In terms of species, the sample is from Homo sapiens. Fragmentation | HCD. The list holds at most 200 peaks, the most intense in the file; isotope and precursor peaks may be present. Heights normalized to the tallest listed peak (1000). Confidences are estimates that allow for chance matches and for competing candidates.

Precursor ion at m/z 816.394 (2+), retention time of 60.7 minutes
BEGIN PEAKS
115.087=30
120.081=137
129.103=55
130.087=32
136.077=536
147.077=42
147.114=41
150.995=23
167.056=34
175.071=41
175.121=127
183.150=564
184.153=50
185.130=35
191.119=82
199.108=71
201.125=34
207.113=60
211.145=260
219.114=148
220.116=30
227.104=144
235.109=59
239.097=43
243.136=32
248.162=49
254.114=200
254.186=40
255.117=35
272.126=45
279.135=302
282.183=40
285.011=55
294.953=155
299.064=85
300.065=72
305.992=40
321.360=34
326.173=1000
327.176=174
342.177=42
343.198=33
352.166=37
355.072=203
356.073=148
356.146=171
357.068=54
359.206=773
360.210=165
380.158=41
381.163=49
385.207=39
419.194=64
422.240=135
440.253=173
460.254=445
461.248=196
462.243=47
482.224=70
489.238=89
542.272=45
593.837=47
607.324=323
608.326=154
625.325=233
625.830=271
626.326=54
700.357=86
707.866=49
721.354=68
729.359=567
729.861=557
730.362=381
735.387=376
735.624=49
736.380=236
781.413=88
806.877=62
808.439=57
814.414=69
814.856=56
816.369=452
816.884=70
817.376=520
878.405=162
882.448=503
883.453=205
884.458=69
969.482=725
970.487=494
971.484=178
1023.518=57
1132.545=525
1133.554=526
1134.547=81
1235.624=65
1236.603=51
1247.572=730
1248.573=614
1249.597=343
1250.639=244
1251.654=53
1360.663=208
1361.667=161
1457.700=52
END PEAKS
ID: SSPLDYSFQFTPSR
Assignment confidence: firm, 99%
PTMs: none
Molecular formula: C74H106N18O24
Share of listed intensity explained: 65%
Backbone bonds with an ion: 11 of 13
From protein: Serine/threonine-protein kinase PAK 5 (PAK5, Q9P286)
Precursor neutral mass: 1630.773 Da
Order not shown by the fragments: P12-S13
Annotated peaks: 120.081 F immonium, 136.077 Y immonium, 147.077 a2, 175.071 b2, 175.121 y1, 183.150 internal PL-28, 184.153 internal PL-28 13C, 199.108 internal TP, 207.113 internal SF-28, 211.145 internal PL, 235.109 internal SF, 254.114 b3-18, 255.117 b3-18 13C, 272.126 b3, 326.173 internal PLD, 327.176 internal PLD 13C, 342.177 y3-17, 359.206 y3, 360.210 y3 13C, 385.207 b4, 460.254 y4, 482.224 b5-18, 489.238 internal PLDY, 607.324 y5, 608.326 y5 13C, 729.359 y12(2+), 729.861 y12(2+) 13C, 730.362 y12(2+) 13C2, 735.387 y6, 882.448 y7, 883.453 y7 13C, 884.458 y7 13C2, 969.482 y8, 970.487 y8 13C, 971.484 y8 13C2, 1132.545 y9, 1133.554 y9 13C, 1247.572 y10, 1248.573 y10 13C, 1360.663 y11, 1361.667 y11 13C, 1457.700 y12